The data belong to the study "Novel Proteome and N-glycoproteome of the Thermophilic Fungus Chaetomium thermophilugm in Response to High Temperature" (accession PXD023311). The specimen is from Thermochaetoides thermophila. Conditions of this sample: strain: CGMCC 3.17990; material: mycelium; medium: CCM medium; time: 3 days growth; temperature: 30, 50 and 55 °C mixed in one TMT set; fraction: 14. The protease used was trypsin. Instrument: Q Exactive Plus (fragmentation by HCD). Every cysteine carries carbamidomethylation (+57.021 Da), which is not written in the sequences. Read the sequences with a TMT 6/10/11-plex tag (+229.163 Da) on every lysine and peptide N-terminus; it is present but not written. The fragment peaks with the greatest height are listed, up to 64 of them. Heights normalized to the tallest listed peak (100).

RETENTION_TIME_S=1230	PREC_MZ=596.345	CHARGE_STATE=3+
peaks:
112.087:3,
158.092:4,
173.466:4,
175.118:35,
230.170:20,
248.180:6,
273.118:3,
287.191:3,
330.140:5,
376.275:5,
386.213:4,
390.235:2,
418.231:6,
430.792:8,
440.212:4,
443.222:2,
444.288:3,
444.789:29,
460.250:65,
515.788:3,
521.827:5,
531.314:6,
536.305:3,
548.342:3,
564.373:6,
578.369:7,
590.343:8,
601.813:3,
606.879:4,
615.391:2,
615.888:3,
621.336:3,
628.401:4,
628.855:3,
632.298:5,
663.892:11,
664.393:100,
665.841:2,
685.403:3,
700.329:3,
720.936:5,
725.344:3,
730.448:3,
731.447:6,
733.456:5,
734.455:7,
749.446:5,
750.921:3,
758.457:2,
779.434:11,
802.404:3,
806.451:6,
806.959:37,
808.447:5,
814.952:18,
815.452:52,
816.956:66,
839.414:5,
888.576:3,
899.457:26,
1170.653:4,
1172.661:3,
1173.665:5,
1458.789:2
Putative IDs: {"GMLKPGLGDIGDR": 0.99}
PTMs: only the fixed ones; Theoretical neutral mass: 1786.0177 Da; Share of listed intensity explained: 59%; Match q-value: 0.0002; Species: Chaetomium thermophilum; Order not fixed by the main ion series: none
What each peak is: 112.087: immonium R-NH3 | 158.092: y1-NH3 | 175.118: y1 | 230.170: whole tag | 273.118: y2-NH3 | 287.191: b1 | 330.140: y3-NH3 | 390.235: a2 | 418.231: b2 | 440.212: internal-PGLGD | 443.222: y4-NH3 | 444.789: b4(2+) | 460.250: y4 | 521.827: b6(2+) | 531.314: b3 | 578.369: b7(2+) | 590.343: prec-H2O(3+) | 606.879: b8(2+) | 628.855: y10(2+) | 632.298: y6 | 664.393: b9(2+) | 685.403: y11(2+) | 720.936: b10(2+) | 749.446: b11(2+) | 750.921: y12(2+) | 802.404: y8 | 806.959: b12(2+) | 888.576: b4 | 899.457: y9